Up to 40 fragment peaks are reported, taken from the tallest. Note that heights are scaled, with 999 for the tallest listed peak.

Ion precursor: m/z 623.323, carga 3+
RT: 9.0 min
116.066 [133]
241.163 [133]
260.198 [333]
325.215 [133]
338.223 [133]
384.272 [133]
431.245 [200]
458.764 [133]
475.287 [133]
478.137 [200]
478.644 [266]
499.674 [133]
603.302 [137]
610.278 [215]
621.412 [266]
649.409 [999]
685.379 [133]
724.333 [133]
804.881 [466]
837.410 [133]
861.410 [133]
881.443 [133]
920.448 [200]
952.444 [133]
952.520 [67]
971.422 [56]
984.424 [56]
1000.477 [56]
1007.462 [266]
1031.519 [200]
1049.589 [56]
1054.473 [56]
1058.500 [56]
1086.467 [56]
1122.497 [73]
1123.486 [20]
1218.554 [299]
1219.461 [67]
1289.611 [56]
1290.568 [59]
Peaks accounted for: 260.198 y2 | 458.764 y8^2 | 724.333 b6 | 804.881 b14^2 | 837.410 b7 | 861.410 b15^2 | 952.444 b8 | 1031.519 y9
Putative IDs: {"HRTAEEIDEANKVDIK": 0.90}
PTMs: none; Formula: C78H130N24O29; Calculated mass: 1866.9436 Da; Explained intensity: 25%; Cleavages seen: 5 of 15; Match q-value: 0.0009; Observed mass: 1866.947 Da; Stretches of unproven order: H1-E6, E9-D14

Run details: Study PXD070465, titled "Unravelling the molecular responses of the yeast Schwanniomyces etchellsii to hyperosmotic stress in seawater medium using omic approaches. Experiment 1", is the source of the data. Experimental condition: organism: Schwanniomyces etchellsii; strain: CECT 11406; material: yeast cells. Proteins were subjected to digestion with trypsin. Measurements were performed with TripleTOF 6600+ as the instrument.